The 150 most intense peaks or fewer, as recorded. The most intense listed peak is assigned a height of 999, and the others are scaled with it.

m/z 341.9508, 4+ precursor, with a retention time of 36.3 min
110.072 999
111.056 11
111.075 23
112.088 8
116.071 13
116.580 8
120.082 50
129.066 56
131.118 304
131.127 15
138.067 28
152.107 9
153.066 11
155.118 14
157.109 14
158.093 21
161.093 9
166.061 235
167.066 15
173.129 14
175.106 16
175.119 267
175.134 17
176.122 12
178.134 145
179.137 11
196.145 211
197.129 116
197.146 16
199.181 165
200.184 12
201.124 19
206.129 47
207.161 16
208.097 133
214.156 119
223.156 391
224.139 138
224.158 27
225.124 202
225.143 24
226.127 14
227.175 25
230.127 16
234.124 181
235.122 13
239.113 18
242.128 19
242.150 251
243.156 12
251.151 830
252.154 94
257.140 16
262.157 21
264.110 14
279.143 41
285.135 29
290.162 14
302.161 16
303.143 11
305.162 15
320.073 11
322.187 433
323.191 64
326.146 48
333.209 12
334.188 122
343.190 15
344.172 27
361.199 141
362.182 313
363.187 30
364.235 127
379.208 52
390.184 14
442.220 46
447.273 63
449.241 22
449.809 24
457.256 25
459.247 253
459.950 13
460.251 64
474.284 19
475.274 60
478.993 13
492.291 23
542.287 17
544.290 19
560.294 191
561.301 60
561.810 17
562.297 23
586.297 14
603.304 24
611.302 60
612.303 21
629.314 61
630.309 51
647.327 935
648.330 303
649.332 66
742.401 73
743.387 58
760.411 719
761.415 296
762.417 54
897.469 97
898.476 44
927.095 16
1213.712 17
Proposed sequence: ILQIHLSTHFR 99%
Molecular formula: C63H101N19O15
Error: +1.2 ppm
From protein: Zinc finger and BTB domain-containing protein 18 (ZBTB18, Q99592)
Position in protein: 384-394
Organism: Homo sapiens
Measured neutral mass: 1363.774 Da
Order not fixed by the main ion series: Q3-I4
Explained peaks: Imm-H (110.072) | Imm-H iso1 (111.075) | Imm-R-NH3 (112.088) | Imm-F (120.082) | y1-H2O (157.109) | y1-NH3 (158.093) | int LS-CO (173.129) | y1 (175.119) | y1 iso1 (176.122) | a2 (199.181) | a2 iso1 (200.184) | int LS (201.124) | int LQ-CO (214.156) | int IH-CO (223.156) | int IH-CO iso1 (224.158) | b2 (227.175) | y3++ (230.127) | int TH (239.113) | int LQ (242.150) | int LQ iso1 (243.156) | int IH (251.151) | int IH iso1 (252.154) | int HF-CO (257.140) | int HF (285.135) | y2-NH3 (305.162) | y2 (322.187) | y2 iso1 (323.191) | int STH (326.146) | int IHL (364.235) | int QIH (379.208) | y3-NH3 (442.220) | y7++ (449.241) | y3 (459.247) | y3 iso1 (460.251) | int LQIH (492.291) | y4-H2O (542.287) | y4 (560.294) | y4 iso1 (561.301) | y5-H2O (629.314) | y5 (647.327) | y5 iso1 (648.330) | y5 iso2 (649.332) | y6-H2O (742.401) | y6-NH3 (743.387) | y6 (760.411) | y6 iso1 (761.415) | y6 iso2 (762.417) | y7 (897.469) | y7 iso1 (898.476)

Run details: The sample analysed here came from Homo sapiens. Peptides were fragmented with HCD.